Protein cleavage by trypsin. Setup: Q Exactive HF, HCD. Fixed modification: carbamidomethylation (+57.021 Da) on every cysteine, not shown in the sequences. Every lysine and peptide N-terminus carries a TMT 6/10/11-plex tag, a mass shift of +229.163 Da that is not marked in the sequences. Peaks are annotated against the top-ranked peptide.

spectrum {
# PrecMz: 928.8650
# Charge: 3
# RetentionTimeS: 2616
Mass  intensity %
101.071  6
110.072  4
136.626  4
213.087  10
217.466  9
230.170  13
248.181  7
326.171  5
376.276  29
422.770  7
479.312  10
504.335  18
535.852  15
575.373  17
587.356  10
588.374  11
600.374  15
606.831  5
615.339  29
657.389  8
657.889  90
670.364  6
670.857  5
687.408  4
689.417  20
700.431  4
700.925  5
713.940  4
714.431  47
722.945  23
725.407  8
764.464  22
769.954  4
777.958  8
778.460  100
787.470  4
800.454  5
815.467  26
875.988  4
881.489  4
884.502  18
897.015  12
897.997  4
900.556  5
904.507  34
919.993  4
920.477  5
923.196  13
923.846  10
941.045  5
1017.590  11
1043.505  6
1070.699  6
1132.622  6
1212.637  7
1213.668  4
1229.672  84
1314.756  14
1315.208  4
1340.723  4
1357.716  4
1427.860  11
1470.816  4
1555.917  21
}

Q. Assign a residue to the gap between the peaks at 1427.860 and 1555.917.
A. The peaks are 128.057 apart, matching glutamine (Q) with residue mass 128.059.

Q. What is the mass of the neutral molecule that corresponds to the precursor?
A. The value is 2783.573 Da, the product of (m/z − 1.00728) and 3.

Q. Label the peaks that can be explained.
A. y1 +K 376.276, y2 +Q 504.335, y3 +A 575.373, y4 +N 689.417, y6 +SQ 904.507, y7 +I 1017.590, y8 +D 1132.622, y9 +P 1229.672, y9(2+) 615.339, y11 +LQ 1470.816, b3(2+) +KQE 422.770, b4(2+) +L 479.312, b5 +I 1070.699, b5(2+) 535.852, b6(2+) +E 600.374, b7(2+) +D 657.889, b8 +L 1427.860, b8(2+) 714.431, b9 +Q 1555.917, b9(2+) 778.460, b11(2+) +PD 884.502, b12(2+) +I 941.045, y5-NH3 800.454, y9-NH3 1212.637, y9-NH3(2+) 606.831, y10-H2O(2+) 670.364, y10-NH3(2+) 670.857, b9-NH3(2+) 769.954, b11-NH3(2+) 875.988, parent-NH3(3+) 923.196, internal PD 213.087, internal PDI 326.171, imm(Q) 101.071, tag ion 230.170

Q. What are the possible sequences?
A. KQELIEDLQPDISQNAQK, 99%